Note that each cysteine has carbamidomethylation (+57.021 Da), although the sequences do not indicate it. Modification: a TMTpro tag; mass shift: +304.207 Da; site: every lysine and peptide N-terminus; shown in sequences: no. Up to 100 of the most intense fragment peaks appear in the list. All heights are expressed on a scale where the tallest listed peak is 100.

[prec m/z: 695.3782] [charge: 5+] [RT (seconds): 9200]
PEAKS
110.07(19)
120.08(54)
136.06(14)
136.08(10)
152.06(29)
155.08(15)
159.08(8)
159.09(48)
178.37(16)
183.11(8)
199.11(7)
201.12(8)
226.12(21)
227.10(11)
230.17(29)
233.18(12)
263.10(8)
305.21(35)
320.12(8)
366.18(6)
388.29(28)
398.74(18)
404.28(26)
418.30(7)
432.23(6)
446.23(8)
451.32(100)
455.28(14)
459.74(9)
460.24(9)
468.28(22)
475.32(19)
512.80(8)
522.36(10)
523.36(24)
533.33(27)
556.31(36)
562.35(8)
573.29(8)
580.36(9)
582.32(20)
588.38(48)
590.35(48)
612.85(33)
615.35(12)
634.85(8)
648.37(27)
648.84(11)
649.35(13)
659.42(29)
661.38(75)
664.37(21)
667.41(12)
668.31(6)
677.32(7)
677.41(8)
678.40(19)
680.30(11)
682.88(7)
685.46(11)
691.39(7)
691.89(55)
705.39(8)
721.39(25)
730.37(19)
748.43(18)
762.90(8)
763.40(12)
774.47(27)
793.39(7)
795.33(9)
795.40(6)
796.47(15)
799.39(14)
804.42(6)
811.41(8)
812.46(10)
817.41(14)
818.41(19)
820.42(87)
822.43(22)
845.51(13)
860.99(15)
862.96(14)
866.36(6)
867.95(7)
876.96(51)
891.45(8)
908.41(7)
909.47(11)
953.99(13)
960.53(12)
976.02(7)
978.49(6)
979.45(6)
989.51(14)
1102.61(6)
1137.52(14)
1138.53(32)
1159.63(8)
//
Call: VADALAS[Formyl]AAGHLDDLPGALSALSDLHAHK - probable
Mods: formylation on S7; Elemental formula: C140[13C]14H248N38[15N]4O48; Theoretical neutral mass: 3471.8607 Da; Intensity explained: 56%; Bond coverage: 27 of 28; Taxon: Mus musculus; Observed mass: 3471.855 Da; Order taken from the database: none
Peak annotations: 110.07 imm H; 155.08 internal-PG; 159.08 internal-SA; 183.11 internal-LS-H2O; 201.12 internal-LS; 226.12 internal-PGA; 305.21 tag ion; 366.18 internal-HLD; 398.74 y4++; 404.28 b1; 451.32 y1; 455.28 y5++; 475.32 b2; 512.80 y6++; 556.31 y7++; 562.35 a3; 588.38 y2; 590.35 b3; 612.85 y8++; 648.37 y9++; 648.84 b11++; 649.35 b11++ iso1; 659.42 y3; 661.38 b4; 682.88 y10-H2O++; 691.89 y10++; 705.39 b12++; 748.43 y11++; 762.90 b13++; 763.40 b13++ iso1; 774.47 b5; 796.47 y4; 811.41 b14-H2O++; 812.46 y13++; 820.42 b14++; 845.51 b6; 860.99 y14++; 867.95 b15-H2O++; 876.96 b15++; 953.99 b17++; 960.53 b7; 989.51 b18++; 1102.61 b9; 1159.63 b10

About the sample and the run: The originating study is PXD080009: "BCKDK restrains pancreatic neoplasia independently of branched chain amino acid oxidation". The material is from Mus musculus. Sample conditions: material: pancreas tissue; extract: phosphopeptide enrichment (Fe-NTA). The digestion used trypsin. Mass spectrometer: Orbitrap Fusion Lumos. Fragmentation method: HCD.